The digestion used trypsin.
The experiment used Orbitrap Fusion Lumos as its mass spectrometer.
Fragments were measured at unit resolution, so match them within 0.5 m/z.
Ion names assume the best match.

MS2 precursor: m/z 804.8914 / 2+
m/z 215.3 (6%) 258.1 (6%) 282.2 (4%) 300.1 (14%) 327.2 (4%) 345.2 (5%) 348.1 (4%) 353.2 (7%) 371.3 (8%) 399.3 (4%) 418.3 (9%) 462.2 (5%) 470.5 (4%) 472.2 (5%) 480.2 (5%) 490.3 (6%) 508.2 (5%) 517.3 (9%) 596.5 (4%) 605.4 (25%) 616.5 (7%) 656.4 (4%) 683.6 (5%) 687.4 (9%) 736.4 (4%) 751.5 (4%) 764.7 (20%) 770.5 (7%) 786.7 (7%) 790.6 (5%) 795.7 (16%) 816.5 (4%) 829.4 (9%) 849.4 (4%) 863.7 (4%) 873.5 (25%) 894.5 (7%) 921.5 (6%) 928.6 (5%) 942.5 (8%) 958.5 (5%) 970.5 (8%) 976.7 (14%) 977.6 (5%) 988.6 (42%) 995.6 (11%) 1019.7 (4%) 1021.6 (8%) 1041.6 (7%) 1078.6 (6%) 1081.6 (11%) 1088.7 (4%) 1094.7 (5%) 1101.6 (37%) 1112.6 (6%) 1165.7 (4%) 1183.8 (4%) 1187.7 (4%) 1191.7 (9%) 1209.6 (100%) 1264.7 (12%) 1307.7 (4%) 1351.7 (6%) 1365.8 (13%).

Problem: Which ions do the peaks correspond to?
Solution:
418.3	y4
517.3	y5
616.5	y6
687.4	y7
816.5	y8
873.5	y9
988.6	y10
1101.6	y11
1264.7	y12
1351.7	y13
258.1	b3
345.2	b4
508.2	b5
736.4	b7
1191.7	b12
970.5	y10-H2O
327.2	b4-H2O
490.3	b5-H2O
480.2	a5
894.5	a9
795.7	p-H2O²⁺

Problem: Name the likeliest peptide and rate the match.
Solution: AADSYLDGEAVVEAAK (confidence 99%)

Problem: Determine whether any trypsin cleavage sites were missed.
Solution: None present.

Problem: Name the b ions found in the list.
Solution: b3, b4, b5, b7 and b12.

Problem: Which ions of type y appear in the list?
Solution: y4, y5, y6, y7, y8, y9, y10, y11, y12 and y13.

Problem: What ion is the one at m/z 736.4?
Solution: The ion at m/z 736.4 is b7, corresponding to the first 7 residues (AADSYLD), charge 1+.